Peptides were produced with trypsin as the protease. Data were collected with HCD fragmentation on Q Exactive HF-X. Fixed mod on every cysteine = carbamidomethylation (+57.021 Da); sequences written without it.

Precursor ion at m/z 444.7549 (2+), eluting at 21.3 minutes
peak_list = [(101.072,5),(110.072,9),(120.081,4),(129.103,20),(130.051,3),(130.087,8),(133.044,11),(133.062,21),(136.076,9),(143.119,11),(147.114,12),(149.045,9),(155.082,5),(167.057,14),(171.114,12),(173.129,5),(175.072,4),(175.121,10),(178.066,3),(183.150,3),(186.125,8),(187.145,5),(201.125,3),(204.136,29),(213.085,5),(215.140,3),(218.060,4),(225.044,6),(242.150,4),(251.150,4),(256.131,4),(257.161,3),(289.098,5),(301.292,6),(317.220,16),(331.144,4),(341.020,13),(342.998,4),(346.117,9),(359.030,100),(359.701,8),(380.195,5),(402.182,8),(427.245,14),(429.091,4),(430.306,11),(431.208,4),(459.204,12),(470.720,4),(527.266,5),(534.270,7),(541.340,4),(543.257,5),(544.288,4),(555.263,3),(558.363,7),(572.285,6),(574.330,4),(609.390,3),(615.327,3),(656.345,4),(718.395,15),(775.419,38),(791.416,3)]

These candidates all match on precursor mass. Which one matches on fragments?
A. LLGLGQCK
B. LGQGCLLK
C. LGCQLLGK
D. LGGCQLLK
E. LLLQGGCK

Answer: C
Matched b and y ion counts: 2 for A, 5 for B, 12 for C, 5 for D and 2 for E.

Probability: 0.99
Peak identities: 147.114 = y1, 204.136 = y2, 317.220 = y3, 430.306 = y4, 558.363 = y5, 718.395 = y6, 359.701 = y6++, 775.419 = y7, 171.114 = b2, 331.144 = b3, 459.204 = b4, 572.285 = b5, 129.103 = y1-H2O, 130.087 = y1-NH3, 186.125 = y2-H2O, 541.340 = y5-NH3, 555.263 = b5-NH3, 143.119 = a2, 431.208 = a4, 346.117 = int. GCQ, 402.182 = int. CQL, 101.072 = imm. Q, 133.044 = imm. C(cam)